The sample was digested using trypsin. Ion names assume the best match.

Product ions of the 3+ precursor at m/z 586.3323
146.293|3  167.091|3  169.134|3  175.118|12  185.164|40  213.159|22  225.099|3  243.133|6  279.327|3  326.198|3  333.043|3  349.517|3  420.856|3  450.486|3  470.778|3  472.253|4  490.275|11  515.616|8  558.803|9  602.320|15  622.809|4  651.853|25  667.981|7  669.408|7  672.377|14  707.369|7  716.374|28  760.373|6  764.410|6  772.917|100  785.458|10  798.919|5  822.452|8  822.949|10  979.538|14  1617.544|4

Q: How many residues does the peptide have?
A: Peptide length = 15 residues.

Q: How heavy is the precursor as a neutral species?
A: 1755.975 Da, i.e. (m/z − 1.00728) × 3.

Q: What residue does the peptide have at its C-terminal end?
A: R (arginine).

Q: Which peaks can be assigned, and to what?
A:
- y1+, 175.12
- a2+, 185.16
- b2+, 213.16
- int SH, 225.10
- int LE, 243.13
- y8++, 490.28
- y13+++, 515.62
- y9++, 558.80
- y10++, 602.32
- y11++, 651.85
- y6+, 672.38
- y12-H2O++, 707.37
- y12++, 716.37
- y13-NH3++, 764.41
- y13++, 772.92
- y7+, 785.46
- y14++, 822.45
- y14++ M+1, 822.95
- y8+, 979.54

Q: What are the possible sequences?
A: LVLEVSHH(cam)LGQNVVR, 0.90